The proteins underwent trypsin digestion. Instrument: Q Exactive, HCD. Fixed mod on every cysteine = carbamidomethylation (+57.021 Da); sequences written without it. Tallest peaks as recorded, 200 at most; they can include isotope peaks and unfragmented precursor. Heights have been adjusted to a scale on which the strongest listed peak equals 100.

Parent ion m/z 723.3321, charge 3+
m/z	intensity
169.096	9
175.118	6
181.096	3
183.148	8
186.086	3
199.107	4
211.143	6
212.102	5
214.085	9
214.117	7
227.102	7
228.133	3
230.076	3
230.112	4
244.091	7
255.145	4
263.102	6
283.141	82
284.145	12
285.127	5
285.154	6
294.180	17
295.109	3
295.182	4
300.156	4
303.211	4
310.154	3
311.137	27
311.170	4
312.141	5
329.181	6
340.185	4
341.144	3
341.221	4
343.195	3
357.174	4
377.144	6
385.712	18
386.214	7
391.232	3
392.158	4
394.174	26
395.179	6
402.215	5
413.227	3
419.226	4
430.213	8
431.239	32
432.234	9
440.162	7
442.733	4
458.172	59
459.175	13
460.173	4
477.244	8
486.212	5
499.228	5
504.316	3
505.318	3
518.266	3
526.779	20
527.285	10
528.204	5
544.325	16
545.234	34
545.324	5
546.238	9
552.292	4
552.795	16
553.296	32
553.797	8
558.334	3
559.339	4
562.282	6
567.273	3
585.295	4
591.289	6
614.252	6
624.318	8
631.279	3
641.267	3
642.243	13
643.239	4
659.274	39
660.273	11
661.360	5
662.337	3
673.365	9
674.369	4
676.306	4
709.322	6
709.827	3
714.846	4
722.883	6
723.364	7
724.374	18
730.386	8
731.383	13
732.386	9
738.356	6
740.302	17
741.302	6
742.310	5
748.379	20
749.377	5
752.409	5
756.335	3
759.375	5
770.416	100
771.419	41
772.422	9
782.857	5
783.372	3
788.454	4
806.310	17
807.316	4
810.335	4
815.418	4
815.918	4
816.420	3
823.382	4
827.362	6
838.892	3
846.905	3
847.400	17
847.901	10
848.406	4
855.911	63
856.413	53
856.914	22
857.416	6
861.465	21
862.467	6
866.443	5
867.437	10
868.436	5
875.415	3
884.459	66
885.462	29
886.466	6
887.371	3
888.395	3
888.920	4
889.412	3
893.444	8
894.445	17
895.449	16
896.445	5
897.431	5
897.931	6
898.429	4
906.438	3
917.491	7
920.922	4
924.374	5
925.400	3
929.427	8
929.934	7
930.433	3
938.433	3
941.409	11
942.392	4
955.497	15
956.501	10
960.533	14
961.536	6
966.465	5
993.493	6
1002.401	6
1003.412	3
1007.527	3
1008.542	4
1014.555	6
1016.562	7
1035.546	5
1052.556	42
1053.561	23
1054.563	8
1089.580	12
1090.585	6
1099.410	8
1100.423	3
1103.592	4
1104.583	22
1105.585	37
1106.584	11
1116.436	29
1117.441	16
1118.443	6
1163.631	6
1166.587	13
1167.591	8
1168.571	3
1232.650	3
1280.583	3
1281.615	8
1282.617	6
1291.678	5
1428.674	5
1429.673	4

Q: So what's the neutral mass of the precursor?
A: It is 2166.974 Da, since (m/z − 1.00728) × 3 gives that value.

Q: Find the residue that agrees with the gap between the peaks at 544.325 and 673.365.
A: Observed difference: 129.040. Matching residue: glutamate (E). Residue mass: 129.043.

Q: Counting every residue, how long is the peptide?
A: 18 residues.

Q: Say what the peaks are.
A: 294.18 is y2 +FK; 431.24 is y3 +H; 544.33 is y4 +I; 673.37 is y5 +E; 770.42 is y6 +P; 385.71 is y6 2+; 884.46 is y7 +N; 442.73 is y7 2+; 955.50 is y8 +A; 1052.56 is y9 +P; 526.78 is y9 2+; 1166.59 is y10 +N; 1281.62 is y11 +D; 1428.67 is y12 +F; 714.85 is y12 2+; 855.91 is y15 2+ +PGQ; 929.43 is y16 2+ +M(+15.99); 311.14 is b2 +YF; 458.17 is b3 +M(+15.99); 740.30 is b6 +PGQ; 887.37 is b7 +F; 1002.40 is b8 +D; 1116.44 is b9 +N; 413.23 is y3-H2O; 752.41 is y6-H2O; 866.44 is y7-H2O; 867.44 is y7-NH3; 518.27 is y9-NH3 2+; 846.91 is y15-H2O 2+; 847.40 is y15-NH3 2+; 897.43 is y16-CH4SO 2+; 920.92 is y16-NH3 2+; 394.17 is b3-CH4SO; 440.16 is b3-H2O; 676.31 is b6-CH4SO; 1099.41 is b9-NH3; 283.14 is a2; 169.10 is PA internal; 186.09 is GQ internal; 212.10 is NP internal; 230.08 is DN internal; 263.10 is FD internal; 295.11 is FM(+15.99) internal; 341.14 is NPE internal; 377.14 is FDN internal; 477.24 is PEIH internal; 545.23 is PGQFD internal; 659.27 is PGQFDN internal; 284.15 is a2 iso1; 295.18 is y2 iso1; 312.14 is b2 iso1; 386.21 is y6 2+ iso1; 395.18 is b3-CH4SO iso1; 459.18 is b3 iso1; 527.29 is y9 2+ iso1; 545.32 is y4 iso1; 546.24 is PGQFD internal iso1; 660.27 is PGQFDN internal iso1; 674.37 is y5 iso1; 741.30 is b6 iso1; 742.31 is b6 iso2; 771.42 is y6 iso1; 772.42 is y6 iso2; 847.90 is y15-NH3 2+ iso1; 848.41 is y15-NH3 2+ iso2; 856.41 is y15 2+ iso1; 856.91 is y15 2+ iso2; 857.42 is y15 2+ iso3; 868.44 is y7-NH3 iso1; 885.46 is y7 iso1; 886.47 is y7 iso2; 897.93 is y16-CH4SO 2+ iso1; 898.43 is y16-CH4SO 2+ iso2; 929.93 is y16 2+ iso1; 930.43 is y16 2+ iso2; 956.50 is y8 iso1; 1003.41 is b8 iso1; 1053.56 is y9 iso1; 1054.56 is y9 iso2; 1117.44 is b9 iso1; 1118.44 is b9 iso2; 1167.59 is y10 iso1; 1282.62 is y11 iso1; 1429.67 is y12 iso1

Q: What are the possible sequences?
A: YFM(+15.99)PGQFDNPANPEIHFK
Conf.: 99%
Next best: -
Probable co-eluting peptide: EPIPLYGDGLNVR, 2+, precursor 721.88. Ions: 175.12 is y1; 227.10 is b2; 340.19 is b3; 558.33 is y5; 730.39 is y7; 893.44 is y8